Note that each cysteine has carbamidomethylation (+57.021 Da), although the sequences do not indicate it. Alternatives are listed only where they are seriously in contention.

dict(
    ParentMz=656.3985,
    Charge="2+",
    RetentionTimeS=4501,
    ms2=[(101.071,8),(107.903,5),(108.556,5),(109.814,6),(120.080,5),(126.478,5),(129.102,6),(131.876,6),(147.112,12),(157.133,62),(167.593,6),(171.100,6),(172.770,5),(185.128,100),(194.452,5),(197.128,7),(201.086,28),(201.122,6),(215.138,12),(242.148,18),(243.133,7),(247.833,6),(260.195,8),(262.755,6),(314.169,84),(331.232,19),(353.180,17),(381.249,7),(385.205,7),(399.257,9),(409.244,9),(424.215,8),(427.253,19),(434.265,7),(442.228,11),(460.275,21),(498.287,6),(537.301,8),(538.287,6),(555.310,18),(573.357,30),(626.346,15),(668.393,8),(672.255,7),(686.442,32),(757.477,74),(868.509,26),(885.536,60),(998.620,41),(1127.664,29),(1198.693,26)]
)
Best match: IAELQALIEALK (near certain)
Modified residues: none
Molecular formula: C60H106N14O18
Monoisotopic mass: 1310.7810 Da
Precursor error: +1.1 ppm
Explained intensity: 85%
Cleavages seen: 11 of 11
From protein: Major antigen-like (LOC116302483, A0A6P8IMP2)
Protein positions: 1855-1866
Precursor neutral mass: 1310.782 Da
Order taken from the database: none
Annotated peaks: [(185.128, "b2+"), (314.169, "b3+"), (757.477, "y7+"), (157.133, "a2+"), (885.536, "y8+"), (998.620, "y9+"), (686.442, "y6+"), (573.357, "y5+"), (1127.664, "y10+"), (201.086, "int. AE"), (868.509, "y8-NH3+"), (1198.693, "y11+"), (460.275, "y4+"), (331.232, "y3+"), (427.253, "b4+"), (242.148, "int. LQ"), (555.310, "b5+"), (626.346, "b6+"), (215.138, "int. EL-CO"), (147.112, "y1+"), (442.228, "int. AELQ"), (409.244, "b4-H2O+"), (399.257, "a4+"), (260.195, "y2+"), (101.071, "immonium Q"), (537.301, "b5-H2O+"), (434.265, "y8-H2O++"), (243.133, "int. EL"), (129.102, "y1-H2O+"), (538.287, "b5-NH3+")]

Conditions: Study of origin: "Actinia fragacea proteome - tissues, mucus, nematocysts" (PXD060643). The sample material stems from Actinia fragacea. Sample details: extract: SDT buffer protein extract, trypsin digest. The sample was digested using trypsin. Run on Q Exactive HF.